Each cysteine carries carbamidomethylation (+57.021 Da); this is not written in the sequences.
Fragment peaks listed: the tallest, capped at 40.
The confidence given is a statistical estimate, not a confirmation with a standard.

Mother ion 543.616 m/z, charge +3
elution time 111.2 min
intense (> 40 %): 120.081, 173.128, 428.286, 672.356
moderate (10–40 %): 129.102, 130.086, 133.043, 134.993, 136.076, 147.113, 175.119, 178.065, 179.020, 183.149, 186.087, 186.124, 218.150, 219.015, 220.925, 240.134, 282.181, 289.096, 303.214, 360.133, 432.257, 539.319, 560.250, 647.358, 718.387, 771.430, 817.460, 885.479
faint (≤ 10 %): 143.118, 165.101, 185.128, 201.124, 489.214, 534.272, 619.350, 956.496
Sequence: SLCQALANVDEPLAK
Match confidence: confident, 99%
Monoisotopic mass: 1627.8240 Da
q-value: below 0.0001
Order taken from the database: S1-L2, C3-Q4, D10-E11, P12-L13
Fragment matches: y4 = 428.286, a2 = 173.128, y6 = 672.356, Imm-C(cam) = 133.043, y2 = 218.150, y1-18 = 129.102, b5 = 560.250, internal PLA = 282.181, y1 = 147.113, y5-18 = 539.319, internal CQA = 360.133, y1-17 = 130.086, y8 = 885.479, y7 = 771.430, b4 = 489.214, y9 = 956.496, b2 = 201.124

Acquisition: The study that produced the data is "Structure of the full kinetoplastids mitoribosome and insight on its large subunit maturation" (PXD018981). The study's record names Leishmania tarentolae and Trypanosoma cruzi cruzi. Digestion: trypsin. Acquired on Q Exactive with HCD.